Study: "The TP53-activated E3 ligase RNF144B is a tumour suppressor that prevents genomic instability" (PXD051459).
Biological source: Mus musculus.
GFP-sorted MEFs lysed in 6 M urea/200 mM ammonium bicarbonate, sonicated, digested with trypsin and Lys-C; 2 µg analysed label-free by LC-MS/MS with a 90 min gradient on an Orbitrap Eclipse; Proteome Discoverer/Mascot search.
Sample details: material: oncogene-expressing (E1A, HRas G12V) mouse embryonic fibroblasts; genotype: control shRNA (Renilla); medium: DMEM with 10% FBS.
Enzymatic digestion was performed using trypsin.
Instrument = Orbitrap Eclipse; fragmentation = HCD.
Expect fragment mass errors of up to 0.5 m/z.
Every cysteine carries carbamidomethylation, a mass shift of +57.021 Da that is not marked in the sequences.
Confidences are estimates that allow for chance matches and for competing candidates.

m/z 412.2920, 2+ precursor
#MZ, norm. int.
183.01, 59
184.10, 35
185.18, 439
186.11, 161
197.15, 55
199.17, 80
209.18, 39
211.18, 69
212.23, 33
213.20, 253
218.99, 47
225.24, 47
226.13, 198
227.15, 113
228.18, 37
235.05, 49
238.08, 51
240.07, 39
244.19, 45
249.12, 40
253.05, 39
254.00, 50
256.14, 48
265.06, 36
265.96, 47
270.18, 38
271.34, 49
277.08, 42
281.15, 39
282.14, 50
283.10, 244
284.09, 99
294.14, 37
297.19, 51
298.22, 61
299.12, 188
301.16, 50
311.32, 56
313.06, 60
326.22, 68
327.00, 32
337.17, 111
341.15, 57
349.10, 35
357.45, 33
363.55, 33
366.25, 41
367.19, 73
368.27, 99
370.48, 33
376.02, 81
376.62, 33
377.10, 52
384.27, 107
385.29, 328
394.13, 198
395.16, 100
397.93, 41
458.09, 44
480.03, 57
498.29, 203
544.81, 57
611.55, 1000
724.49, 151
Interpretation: VILLLPR, probability 45%; VLLLLPR, probability 45%
Neutral mass: 822.569 Da
Annotation, assuming the first: 185.18 is a2 | 213.20 is b2 | 298.22 is a3 | 326.22 is b3 | 368.27 is y3-NH3 | 385.29 is y3 | 498.29 is y4 | 611.55 is y5 | 724.49 is y6